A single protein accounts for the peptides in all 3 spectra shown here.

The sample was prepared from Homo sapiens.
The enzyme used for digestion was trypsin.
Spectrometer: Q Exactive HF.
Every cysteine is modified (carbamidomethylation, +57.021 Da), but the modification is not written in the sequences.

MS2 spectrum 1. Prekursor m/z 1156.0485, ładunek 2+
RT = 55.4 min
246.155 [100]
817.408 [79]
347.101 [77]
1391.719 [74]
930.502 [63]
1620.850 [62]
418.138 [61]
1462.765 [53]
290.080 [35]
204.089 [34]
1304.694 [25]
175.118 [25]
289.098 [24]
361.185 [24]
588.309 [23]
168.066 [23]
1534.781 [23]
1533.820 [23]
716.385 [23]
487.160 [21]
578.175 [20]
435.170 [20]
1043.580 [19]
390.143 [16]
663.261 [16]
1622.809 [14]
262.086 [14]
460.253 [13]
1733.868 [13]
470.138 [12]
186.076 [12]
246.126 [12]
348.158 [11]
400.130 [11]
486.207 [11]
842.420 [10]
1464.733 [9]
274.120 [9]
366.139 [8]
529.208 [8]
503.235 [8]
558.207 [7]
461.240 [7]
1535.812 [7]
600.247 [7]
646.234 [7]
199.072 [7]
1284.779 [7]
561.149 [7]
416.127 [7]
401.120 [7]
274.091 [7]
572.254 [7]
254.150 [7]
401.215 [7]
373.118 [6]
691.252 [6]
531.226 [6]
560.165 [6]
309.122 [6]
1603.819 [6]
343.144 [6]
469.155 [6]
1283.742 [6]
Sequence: CEGACISAASFNIITQQVDAR (0.99)
Annotated peaks:
246.155 [100] y2
817.408 [79] y7
347.101 [77] b3
1391.719 [74] y12
930.502 [63] y8
1620.850 [62] y15
418.138 [61] b4
1462.765 [53] y13
290.080 [35] b2
204.089 [34] ?
1304.694 [25] y11
175.118 [25] y1
289.098 [24] int(GAC)
361.185 [24] y3
588.309 [23] y5
168.066 [23] ?
1534.781 [23] ?
1533.820 [23] y14
716.385 [23] ?
487.160 [21] ?
578.175 [20] b5
435.170 [20] ?
1043.580 [19] y9
390.143 [16] a4
663.261 [16] a6
1622.809 [14] ?
262.086 [14] a2
460.253 [13] y4
1733.868 [13] ?
470.138 [12] ?
186.076 [12] ?
246.126 [12] int(CI-CO)
348.158 [11] ?
400.130 [11] b4-H2O
486.207 [11] ?
842.420 [10] ?
1464.733 [9] ?
274.120 [9] int(CI)
366.139 [8] ?
529.208 [8] ?
503.235 [8] ?
558.207 [7] ?
461.240 [7] ?
1535.812 [7] ?
600.247 [7] ?
646.234 [7] ?
199.072 [7] ?
1284.779 [7] ?
561.149 [7] ?
416.127 [7] ?
401.120 [7] ?
274.091 [7] ?
572.254 [7] ?
254.150 [7] ?
401.215 [7] ?
373.118 [6] ?
691.252 [6] b6
531.226 [6] ?
560.165 [6] b5-H2O
309.122 [6] ?
1603.819 [6] y15-NH3
343.144 [6] ?
469.155 [6] ?
1283.742 [6] ?

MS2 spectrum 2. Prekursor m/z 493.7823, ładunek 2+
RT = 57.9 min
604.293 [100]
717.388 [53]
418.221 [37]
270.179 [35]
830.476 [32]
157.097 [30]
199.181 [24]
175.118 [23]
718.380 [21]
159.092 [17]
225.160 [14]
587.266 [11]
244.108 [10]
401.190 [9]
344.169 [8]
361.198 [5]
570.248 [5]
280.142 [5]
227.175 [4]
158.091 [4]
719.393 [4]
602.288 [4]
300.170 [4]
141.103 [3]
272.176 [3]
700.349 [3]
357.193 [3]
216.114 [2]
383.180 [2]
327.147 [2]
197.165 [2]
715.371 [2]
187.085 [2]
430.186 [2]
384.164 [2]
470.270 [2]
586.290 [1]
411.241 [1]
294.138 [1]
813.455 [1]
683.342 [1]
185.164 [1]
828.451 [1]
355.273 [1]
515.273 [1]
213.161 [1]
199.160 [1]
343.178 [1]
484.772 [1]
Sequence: GVLLWGWR (0.99)
Annotated peaks:
604.293 [100] y4
717.388 [53] y5
418.221 [37] y3
270.179 [35] b3
830.476 [32] y6
157.097 [30] b2
199.181 [24] int(LL-CO)
175.118 [23] y1
718.380 [21] ?
159.092 [17] immonium W
225.160 [14] ?
587.266 [11] y4-NH3
244.108 [10] int(WG)
401.190 [9] y3-NH3
344.169 [8] y2-NH3
361.198 [5] y2
570.248 [5] ?
280.142 [5] ?
227.175 [4] int(LL)
158.091 [4] y1-NH3
719.393 [4] ?
602.288 [4] ?
300.170 [4] int(LW)
141.103 [3] ?
272.176 [3] int(LW-CO)
700.349 [3] y5-NH3
357.193 [3] int(LWG)
216.114 [2] int(WG-CO)
383.180 [2] ?
327.147 [2] ?
197.165 [2] ?
715.371 [2] ?
187.085 [2] ?
430.186 [2] int(WGW)
384.164 [2] ?
470.270 [2] ?
586.290 [1] y4-H2O
411.241 [1] ?
294.138 [1] y4-NH3 2+
813.455 [1] y6-NH3
683.342 [1] ?
185.164 [1] int(VL-CO)
828.451 [1] ?
355.273 [1] ?
515.273 [1] ?
213.161 [1] int(VL)
199.160 [1] ?
343.178 [1] ?
484.772 [1] parent-H2O 2+

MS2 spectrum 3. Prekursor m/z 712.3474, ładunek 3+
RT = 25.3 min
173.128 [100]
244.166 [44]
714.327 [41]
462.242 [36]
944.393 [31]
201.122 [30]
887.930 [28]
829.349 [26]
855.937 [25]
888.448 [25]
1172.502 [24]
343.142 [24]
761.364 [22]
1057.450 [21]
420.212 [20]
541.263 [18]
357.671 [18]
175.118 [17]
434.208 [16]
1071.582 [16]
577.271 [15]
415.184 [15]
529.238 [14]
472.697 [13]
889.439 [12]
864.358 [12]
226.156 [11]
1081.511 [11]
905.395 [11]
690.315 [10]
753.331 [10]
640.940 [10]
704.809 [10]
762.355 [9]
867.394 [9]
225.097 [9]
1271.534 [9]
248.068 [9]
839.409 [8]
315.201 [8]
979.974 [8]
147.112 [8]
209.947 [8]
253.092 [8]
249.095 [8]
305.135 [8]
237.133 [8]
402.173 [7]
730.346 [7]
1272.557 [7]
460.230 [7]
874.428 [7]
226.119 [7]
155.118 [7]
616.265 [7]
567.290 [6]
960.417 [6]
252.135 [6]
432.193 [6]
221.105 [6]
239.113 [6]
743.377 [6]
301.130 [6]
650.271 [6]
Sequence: LSCPQRPQM(ox)FLASCQAPK (0.99)
Annotated peaks:
173.128 [100] a2
244.166 [44] y2
714.327 [41] ?
462.242 [36] ?
944.393 [31] ?
201.122 [30] b2
887.930 [28] y15 2+
829.349 [26] ?
855.937 [25] y15-CH4SO 2+
888.448 [25] ?
1172.502 [24] ?
343.142 [24] b3-H2O
761.364 [22] y7
1057.450 [21] ?
420.212 [20] b7 2+
541.263 [18] ?
357.671 [18] ?
175.118 [17] ?
434.208 [16] ?
1071.582 [16] ?
577.271 [15] ?
415.184 [15] ?
529.238 [14] ?
472.697 [13] ?
889.439 [12] ?
864.358 [12] ?
226.156 [11] y2-H2O
1081.511 [11] ?
905.395 [11] ?
690.315 [10] y6
753.331 [10] ?
640.940 [10] ?
704.809 [10] ?
762.355 [9] ?
867.394 [9] ?
225.097 [9] ?
1271.534 [9] ?
248.068 [9] ?
839.409 [8] b7
315.201 [8] y3
979.974 [8] ?
147.112 [8] y1
209.947 [8] ?
253.092 [8] ?
249.095 [8] ?
305.135 [8] ?
237.133 [8] ?
402.173 [7] ?
730.346 [7] ?
1272.557 [7] ?
460.230 [7] ?
874.428 [7] y8
226.119 [7] ?
155.118 [7] ?
616.265 [7] ?
567.290 [6] ?
960.417 [6] ?
252.135 [6] ?
432.193 [6] ?
221.105 [6] ?
239.113 [6] ?
743.377 [6] ?
301.130 [6] ?
650.271 [6] ?

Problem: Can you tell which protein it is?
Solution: Mucin-6 (MUC6, Q6W4X9).